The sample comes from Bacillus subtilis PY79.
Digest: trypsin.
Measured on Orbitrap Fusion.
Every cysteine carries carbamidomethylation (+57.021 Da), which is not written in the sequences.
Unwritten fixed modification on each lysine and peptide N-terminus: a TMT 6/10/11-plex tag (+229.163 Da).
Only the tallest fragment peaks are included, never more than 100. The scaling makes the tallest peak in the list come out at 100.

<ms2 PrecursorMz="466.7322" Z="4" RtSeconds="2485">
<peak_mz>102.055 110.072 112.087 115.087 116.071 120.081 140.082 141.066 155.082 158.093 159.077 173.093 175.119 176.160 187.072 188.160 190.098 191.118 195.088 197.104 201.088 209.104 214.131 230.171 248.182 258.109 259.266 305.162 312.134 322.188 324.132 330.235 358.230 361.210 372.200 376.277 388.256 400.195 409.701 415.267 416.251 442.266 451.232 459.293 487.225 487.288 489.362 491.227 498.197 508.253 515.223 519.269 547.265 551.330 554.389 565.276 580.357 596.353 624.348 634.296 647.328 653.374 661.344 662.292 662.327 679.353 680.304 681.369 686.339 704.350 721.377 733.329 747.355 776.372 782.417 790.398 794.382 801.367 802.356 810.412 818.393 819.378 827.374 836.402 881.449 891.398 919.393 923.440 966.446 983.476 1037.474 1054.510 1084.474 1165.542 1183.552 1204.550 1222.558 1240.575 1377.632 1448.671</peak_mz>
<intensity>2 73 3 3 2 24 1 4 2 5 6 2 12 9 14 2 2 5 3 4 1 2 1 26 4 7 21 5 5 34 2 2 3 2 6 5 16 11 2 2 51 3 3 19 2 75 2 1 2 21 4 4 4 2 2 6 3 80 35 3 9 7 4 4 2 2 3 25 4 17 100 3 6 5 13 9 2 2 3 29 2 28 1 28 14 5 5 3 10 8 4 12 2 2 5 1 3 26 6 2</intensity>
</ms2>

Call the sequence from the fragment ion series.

The 4+ precursor ion, m/z 466.7322, has neutral mass 1862.900 Da.

y ladder as read from the C-terminus, with water plus a proton (19.018) as the base:
y1 175.119: +156.101 = R
y2 322.188: +147.069 = F
y3 451.232: +129.044 = E
y4 508.253: +57.021 = G
y6 721.377: +213.124 = a gap consistent with G + R, or N + V
y7 836.402: +115.025 = D
y8 983.476: +147.074 = F
y9 1054.510: +71.034 = A
y10 1183.552: +129.042 = E
y11 1240.575: +57.023 = G
y12 1377.632: +137.057 = H
y13 1448.671: +71.039 = A
From the last y ion up to MH+: 415.24 = W with the terminal +229.16

The b-ion series, read from the N-terminus, with a start of 1.007 (one proton):
b1 416.251: +415.244 = W with the terminal +229.16
b2 487.288: +71.037 = A
b3 624.348: +137.060 = H
b4 681.369: +57.021 = G
b5 810.412: +129.043 = E
b6 881.449: +71.037 = A

Putting the steps together: WAHGEAFD<213.124>GEFR. This is not a full sequence.

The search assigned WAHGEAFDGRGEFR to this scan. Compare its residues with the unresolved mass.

213.124: GR, 213.123 by calculation
The peptide's calculated mass is 1862.902 Da.

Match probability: 0.99
Peaks accounted for: 721.377 -> y6; 596.353 -> a3; 487.288 -> b2; 110.072 -> immonium H; 416.251 -> b1; 624.348 -> b3; 322.188 -> y2; 810.412 -> b5; 836.402 -> y7; 819.378 -> y7-NH3; 1240.575 -> y11; 230.171 -> intact tag; 681.369 -> b4; 120.081 -> immonium F; 508.253 -> y4; 459.293 -> a2; 704.350 -> y6-NH3; 388.256 -> a1; 881.449 -> b6; 187.072 -> int. GE; 782.417 -> a5; 175.119 -> y1; 1054.510 -> y9; 400.195 -> int. GRGE; 966.446 -> y8-NH3; 647.328 -> y5-NH3; 983.476 -> y8; 653.374 -> a4; 258.109 -> int. GEA; 159.077 -> int. GE-CO; 1377.632 -> y12; 158.093 -> y1-NH3; 305.162 -> y2-NH3; 1183.552 -> y10; 1037.474 -> y9-NH3; 112.087 -> immonium R-NH3; 1222.558 -> y11-H2O; 195.088 -> int. HG; 451.232 -> y3; 1165.542 -> y10-H2O; 209.104 -> int. AH; 102.055 -> immonium E; 173.093 -> int. EA-CO; 1448.671 -> y13; 818.393 -> y7-H2O; 324.132 -> int. HGE; 409.701 -> y7-H2O++; 491.227 -> y4-NH3; 201.088 -> int. EA; 214.131 -> int. GR